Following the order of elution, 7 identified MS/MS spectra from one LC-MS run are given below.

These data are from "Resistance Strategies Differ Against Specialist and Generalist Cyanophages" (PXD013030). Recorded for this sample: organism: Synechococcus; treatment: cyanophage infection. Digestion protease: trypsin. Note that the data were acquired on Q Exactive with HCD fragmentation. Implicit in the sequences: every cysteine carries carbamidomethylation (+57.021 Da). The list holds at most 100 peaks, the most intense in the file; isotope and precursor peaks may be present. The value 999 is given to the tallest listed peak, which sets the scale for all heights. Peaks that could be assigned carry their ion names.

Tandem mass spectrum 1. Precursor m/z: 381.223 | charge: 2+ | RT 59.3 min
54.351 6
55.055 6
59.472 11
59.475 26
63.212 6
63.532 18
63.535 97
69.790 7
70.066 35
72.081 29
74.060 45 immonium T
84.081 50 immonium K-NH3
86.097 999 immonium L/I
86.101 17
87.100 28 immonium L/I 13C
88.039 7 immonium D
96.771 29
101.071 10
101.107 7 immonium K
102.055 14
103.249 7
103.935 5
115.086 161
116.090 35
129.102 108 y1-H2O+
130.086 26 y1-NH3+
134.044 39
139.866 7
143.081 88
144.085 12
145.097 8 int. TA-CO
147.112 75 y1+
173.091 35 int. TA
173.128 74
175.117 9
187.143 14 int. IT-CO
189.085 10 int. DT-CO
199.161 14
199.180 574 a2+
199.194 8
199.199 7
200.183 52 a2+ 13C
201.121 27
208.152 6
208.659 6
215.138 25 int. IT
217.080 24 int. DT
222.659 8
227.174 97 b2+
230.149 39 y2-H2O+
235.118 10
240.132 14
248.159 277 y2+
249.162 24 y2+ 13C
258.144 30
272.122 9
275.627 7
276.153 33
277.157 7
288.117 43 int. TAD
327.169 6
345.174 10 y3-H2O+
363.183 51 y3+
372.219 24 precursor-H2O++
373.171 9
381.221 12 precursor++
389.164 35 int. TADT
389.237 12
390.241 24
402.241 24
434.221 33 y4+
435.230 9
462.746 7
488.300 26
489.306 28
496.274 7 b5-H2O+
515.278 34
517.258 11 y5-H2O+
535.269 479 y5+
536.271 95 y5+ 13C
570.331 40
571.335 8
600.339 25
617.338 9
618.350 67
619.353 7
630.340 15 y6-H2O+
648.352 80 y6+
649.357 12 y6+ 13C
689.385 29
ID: LITADTK
Match probability: 99%
Competing matches: none found

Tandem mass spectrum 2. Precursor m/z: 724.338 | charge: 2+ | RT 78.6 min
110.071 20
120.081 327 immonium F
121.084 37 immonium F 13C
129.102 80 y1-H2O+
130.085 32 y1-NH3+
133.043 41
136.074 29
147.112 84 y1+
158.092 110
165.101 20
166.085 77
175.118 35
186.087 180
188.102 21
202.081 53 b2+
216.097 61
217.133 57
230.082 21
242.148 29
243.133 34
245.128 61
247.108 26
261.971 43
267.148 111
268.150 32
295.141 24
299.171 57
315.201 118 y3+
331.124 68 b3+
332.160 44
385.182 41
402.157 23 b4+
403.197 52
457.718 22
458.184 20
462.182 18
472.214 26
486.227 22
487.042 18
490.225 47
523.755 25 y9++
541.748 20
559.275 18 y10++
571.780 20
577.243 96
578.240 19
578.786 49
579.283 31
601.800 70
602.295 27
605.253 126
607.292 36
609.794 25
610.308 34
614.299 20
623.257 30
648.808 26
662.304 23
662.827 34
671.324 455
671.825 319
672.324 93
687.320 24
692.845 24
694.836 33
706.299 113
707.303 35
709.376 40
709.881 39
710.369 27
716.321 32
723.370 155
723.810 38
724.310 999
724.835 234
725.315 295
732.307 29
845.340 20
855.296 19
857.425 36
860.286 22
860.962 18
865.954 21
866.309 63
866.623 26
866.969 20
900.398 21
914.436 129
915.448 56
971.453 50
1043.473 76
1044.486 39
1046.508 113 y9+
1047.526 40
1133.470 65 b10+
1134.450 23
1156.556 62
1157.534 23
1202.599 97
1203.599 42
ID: SNEAPFKEDDPAK
Match probability: 90%
Competing matches: none found

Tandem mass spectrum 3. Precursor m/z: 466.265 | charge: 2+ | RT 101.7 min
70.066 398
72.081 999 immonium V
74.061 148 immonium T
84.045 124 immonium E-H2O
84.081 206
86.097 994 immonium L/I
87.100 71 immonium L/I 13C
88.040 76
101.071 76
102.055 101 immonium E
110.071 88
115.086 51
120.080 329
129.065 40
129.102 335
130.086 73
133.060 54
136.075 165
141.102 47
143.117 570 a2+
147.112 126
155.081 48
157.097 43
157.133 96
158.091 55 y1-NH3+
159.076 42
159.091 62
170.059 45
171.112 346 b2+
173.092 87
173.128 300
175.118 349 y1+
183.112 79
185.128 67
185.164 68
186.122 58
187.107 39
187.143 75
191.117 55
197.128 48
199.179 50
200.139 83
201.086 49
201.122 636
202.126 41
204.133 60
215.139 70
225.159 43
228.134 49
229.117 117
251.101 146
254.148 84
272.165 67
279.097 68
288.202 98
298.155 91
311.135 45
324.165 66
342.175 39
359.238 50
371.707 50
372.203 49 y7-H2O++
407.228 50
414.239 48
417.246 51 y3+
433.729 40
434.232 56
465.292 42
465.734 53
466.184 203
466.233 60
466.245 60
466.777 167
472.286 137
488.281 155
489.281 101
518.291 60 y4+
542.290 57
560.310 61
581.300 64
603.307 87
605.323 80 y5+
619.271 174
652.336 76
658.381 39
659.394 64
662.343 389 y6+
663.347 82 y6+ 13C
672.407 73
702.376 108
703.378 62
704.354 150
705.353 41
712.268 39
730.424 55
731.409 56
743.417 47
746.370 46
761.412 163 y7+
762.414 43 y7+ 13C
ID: GLVGSTLER
Match probability: 99%
Competing matches: none found

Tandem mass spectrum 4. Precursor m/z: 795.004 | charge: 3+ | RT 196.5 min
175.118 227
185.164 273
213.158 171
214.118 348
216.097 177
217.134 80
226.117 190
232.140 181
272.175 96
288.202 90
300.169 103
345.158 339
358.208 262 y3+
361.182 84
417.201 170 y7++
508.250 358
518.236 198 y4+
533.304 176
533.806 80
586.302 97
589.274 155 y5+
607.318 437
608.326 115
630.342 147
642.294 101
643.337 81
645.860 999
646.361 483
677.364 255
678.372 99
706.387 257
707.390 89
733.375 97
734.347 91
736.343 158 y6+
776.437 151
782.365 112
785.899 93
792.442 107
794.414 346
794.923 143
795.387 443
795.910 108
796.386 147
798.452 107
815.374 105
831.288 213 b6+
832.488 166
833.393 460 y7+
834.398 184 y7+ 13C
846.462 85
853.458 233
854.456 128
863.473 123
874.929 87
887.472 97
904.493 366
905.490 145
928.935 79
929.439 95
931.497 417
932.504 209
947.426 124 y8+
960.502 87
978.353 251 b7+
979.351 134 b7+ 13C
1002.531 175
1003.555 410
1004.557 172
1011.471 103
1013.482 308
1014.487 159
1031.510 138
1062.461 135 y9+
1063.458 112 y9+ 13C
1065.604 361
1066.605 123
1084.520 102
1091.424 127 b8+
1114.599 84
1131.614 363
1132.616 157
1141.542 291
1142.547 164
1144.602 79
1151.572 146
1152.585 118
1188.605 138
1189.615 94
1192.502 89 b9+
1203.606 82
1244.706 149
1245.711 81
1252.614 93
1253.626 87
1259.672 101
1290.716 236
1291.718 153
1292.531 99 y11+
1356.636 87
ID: ECHCMLFLTEDNPFACPNK
Match probability: 99%
Competing matches: none found

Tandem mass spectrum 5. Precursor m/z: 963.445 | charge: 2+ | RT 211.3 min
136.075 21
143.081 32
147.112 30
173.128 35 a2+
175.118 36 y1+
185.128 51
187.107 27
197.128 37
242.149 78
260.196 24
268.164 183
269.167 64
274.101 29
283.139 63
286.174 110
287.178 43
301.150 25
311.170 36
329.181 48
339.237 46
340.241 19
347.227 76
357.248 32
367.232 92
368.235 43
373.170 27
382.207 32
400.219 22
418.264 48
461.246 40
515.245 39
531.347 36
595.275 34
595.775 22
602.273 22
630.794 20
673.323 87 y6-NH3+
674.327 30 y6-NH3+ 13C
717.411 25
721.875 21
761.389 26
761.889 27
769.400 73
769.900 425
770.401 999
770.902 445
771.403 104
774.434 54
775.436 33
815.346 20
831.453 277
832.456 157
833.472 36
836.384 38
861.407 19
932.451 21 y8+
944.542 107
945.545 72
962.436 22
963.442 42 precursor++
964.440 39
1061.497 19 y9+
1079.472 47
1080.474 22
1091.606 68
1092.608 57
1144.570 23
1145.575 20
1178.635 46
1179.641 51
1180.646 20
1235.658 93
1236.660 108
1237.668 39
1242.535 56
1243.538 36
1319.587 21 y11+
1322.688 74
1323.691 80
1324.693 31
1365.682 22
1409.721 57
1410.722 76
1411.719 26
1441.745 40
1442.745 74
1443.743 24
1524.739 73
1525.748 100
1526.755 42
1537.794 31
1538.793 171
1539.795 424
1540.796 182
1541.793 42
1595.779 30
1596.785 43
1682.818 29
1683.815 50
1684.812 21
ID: LSMAGFEEEEIEDLSAR
Match probability: 90%
Competing matches: none found
Probably co-isolated: AAVSADSSGSFIGGGELASLK/2 at m/z 962.49, with 143.08 b2+, 147.11 y1+, 242.15 b3+, 260.20 y2+, 329.18 b4+, 347.23 y3+, 400.22 b5+, 418.26 y4+, 515.25 b6+, 531.35 y5+, 602.27 b7+, 717.41 y7+, 774.43 y8+, 831.45 y9+, 944.54 y10+, 1091.61 y11+, 1178.64 y12+, 1235.66 y13+, 1322.69 y14+, 1409.72 y15+, 1524.74 y16+, 1595.78 y17+, 1682.82 y18+

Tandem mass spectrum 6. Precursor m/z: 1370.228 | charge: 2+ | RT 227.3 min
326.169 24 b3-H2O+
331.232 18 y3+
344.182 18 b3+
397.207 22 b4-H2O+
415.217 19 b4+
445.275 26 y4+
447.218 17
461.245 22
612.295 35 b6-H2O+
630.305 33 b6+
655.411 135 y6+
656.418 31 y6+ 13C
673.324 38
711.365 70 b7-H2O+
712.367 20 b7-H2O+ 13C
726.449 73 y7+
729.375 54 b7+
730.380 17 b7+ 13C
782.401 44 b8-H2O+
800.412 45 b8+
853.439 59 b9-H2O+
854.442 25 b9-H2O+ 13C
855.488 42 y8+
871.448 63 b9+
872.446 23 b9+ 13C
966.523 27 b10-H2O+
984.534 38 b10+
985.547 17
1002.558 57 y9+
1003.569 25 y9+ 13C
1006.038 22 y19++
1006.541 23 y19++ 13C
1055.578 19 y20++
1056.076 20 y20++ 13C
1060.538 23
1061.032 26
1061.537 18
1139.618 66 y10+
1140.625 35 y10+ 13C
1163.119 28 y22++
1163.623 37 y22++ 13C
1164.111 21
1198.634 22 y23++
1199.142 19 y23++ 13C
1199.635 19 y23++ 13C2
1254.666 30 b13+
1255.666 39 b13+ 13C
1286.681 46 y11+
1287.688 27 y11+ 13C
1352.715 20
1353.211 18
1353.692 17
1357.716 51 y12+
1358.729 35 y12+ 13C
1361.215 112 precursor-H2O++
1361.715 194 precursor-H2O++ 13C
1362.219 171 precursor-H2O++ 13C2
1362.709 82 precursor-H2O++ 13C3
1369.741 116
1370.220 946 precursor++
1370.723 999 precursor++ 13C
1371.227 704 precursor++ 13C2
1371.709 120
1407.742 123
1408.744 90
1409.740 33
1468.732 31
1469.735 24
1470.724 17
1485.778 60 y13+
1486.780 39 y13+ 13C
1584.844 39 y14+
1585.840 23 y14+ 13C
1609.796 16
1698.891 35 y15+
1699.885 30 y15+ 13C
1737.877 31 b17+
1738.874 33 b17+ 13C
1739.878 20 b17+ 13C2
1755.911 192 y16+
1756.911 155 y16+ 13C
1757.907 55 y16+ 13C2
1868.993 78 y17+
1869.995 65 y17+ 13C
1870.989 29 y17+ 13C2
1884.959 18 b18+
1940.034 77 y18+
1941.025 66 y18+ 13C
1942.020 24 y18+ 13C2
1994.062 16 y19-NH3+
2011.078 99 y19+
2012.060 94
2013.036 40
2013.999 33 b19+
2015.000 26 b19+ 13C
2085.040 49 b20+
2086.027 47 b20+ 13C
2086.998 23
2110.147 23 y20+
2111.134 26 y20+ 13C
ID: ETLASQVAALGNVQAFHFEAPLNALK
Match probability: 99%
Competing matches: none found

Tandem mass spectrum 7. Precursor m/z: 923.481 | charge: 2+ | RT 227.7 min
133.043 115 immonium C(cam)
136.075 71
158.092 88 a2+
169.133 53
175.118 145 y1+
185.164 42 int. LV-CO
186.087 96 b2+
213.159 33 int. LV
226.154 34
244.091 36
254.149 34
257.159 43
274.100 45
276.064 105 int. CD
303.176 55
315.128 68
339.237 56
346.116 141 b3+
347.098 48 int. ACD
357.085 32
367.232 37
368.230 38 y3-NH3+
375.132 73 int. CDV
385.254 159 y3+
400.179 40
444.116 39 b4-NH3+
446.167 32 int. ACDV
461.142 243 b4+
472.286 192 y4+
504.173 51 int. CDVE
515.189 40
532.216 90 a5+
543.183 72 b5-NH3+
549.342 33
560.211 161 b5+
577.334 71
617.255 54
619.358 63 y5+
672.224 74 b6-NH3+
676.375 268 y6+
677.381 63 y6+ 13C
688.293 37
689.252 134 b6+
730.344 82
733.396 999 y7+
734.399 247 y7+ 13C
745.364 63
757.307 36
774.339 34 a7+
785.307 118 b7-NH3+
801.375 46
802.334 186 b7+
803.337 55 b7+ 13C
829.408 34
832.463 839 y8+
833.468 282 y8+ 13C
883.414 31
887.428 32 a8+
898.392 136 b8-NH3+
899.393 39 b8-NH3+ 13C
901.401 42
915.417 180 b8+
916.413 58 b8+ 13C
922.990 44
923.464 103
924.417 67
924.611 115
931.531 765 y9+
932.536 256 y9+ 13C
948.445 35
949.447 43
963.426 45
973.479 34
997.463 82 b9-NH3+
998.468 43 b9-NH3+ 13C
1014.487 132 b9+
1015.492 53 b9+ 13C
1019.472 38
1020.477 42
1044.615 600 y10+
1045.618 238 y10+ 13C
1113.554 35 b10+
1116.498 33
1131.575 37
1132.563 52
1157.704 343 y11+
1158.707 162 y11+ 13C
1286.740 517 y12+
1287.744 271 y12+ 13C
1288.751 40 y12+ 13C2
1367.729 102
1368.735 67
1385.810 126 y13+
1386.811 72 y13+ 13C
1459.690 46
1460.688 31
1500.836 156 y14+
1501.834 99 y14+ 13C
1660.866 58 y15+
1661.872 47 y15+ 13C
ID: NACDVELLVVGGFSPLR
Match probability: 99%
Competing matches: none found